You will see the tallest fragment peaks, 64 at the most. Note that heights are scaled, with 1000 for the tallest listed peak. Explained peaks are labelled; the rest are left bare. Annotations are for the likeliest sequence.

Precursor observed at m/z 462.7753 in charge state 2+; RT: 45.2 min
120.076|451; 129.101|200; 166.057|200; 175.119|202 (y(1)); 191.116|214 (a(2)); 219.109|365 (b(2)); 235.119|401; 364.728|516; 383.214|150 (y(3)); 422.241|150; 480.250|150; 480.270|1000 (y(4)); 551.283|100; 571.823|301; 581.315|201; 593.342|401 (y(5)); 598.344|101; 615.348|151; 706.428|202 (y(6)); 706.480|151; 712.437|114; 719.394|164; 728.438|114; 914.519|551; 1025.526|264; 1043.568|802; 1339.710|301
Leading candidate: AFLLPHAR (secure)
Modifications: none | Precursor error: +2.1 ppm | Intensity explained: 32% | Cleavages seen: 5 of 7 | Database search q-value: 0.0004

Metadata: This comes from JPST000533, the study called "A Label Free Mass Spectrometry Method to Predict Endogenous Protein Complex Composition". The sample comes from Arabidopsis thaliana. Proteins were digested with trypsin.